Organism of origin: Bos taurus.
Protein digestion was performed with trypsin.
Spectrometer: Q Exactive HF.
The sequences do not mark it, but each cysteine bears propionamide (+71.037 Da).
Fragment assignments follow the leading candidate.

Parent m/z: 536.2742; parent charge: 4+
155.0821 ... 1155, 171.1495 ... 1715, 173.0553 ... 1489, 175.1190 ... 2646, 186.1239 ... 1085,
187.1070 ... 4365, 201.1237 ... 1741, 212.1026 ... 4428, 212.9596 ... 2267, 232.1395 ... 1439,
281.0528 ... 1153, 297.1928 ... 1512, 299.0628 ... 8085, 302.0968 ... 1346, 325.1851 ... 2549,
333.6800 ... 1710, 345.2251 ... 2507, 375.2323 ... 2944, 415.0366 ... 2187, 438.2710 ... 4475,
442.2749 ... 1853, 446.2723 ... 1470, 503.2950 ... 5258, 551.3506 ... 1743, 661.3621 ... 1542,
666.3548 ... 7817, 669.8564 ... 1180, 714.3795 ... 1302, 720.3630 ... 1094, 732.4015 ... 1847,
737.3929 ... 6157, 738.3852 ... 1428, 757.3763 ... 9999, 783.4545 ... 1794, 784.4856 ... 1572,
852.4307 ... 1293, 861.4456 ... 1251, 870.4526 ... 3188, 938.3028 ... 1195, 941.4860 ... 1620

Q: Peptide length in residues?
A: It contains 21 residues.

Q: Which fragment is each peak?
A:
- 438.2710: b5
- 212.1026: b3
- 175.1190: y1
- 325.1851: b4
- 345.2251: y3
- 732.4015: y7
- 551.3506: b6
- 661.3621: y6
- 297.1928: a4
- 446.2723: y4
- 232.1395: y2
- 302.0968: internal GDE
- 714.3795: y7-H2O
- 861.4456: y8
- 155.0821: b2

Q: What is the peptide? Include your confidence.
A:
1. PGGLLLGDEAPNFEANTTIGR	99%
Probable second peptide in the scan: KLEAAEDIAYQLSR/3 at m/z 536.29, with y3 375.2323, y4 503.2950, y5 666.3548, y6 737.3929, b7 757.3763, b8 870.4526